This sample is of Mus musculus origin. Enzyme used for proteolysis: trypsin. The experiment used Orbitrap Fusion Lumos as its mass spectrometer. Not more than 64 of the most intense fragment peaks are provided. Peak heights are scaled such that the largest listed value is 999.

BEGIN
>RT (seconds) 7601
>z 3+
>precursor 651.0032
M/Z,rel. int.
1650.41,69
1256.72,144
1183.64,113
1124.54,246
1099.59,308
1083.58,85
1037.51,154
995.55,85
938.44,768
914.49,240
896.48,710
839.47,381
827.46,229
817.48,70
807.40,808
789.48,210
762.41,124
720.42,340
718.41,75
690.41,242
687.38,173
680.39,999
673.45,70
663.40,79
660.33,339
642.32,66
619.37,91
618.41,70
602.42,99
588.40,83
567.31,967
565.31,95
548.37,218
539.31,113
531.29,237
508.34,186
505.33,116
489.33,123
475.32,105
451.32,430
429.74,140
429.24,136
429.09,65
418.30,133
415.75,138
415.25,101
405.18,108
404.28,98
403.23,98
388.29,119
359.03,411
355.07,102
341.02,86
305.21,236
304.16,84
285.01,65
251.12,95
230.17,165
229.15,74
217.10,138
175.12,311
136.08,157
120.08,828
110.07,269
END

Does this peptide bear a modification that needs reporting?
Yes, it is modified: a TMTpro tag on the N-terminus.

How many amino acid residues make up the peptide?
Residue count: 13.

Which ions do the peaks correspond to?
120.08 = imm(F) | 175.12 = y1 | 304.16 = y2 | 305.21 = whole tag | 403.23 = y3 | 405.18 = internal FEQ | 531.29 = y4 | 539.31 = a2 | 567.31 = b2 | 642.32 = y5-H2O | 660.33 = y5 | 680.39 = b3 | 807.40 = y6 | 827.46 = b4 | 896.48 = b5-H2O | 914.49 = b5 | 938.44 = y7 | 995.55 = b6-H2O | 1037.51 = y8 | 1124.54 = y9

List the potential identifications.
(tmtpro)-DFLFSVMFEQVER
Certainty: confident
Other possibilities: nothing close